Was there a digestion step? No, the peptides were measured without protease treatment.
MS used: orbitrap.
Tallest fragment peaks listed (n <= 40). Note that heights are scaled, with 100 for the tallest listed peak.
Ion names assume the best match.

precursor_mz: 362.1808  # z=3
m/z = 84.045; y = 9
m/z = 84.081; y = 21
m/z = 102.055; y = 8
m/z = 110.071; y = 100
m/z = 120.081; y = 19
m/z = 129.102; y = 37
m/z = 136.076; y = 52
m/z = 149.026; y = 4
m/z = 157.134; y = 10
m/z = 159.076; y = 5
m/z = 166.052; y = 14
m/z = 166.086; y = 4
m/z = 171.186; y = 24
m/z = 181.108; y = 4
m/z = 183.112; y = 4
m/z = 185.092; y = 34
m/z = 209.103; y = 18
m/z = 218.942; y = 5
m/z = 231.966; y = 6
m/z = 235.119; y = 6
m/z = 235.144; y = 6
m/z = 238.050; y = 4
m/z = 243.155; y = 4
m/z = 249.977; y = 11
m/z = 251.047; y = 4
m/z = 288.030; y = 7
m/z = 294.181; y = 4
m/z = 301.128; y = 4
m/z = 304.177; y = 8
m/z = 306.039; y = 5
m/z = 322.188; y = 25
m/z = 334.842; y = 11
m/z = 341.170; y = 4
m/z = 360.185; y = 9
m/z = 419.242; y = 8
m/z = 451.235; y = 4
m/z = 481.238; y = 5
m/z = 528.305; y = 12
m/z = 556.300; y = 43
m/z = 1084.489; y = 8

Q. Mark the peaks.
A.
m/z 166.052: y1 +M(+15.99)
m/z 209.103: b2 +HA
m/z 322.188: b3 +I
m/z 419.242: b4 +P
m/z 556.300: b5 +H
m/z 360.185: b6(2+) +Y
m/z 102.055: y1-CH4SO
m/z 304.177: b3-H2O
m/z 451.235: b8-H2O(2+)
m/z 181.108: a2
m/z 528.305: a5
m/z 235.119: PH internal
m/z 301.128: HY internal
m/z 110.071: immonium H
m/z 136.076: immonium Y

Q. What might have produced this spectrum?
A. HAIPHYVTM(+15.99) (confidence 99%)

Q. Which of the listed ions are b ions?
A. b2, b3, b4, b5 and b6.

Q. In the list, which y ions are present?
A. y1.

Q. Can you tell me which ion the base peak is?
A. The peak at m/z 110.071 is immonium H: the immonium ion of histidine.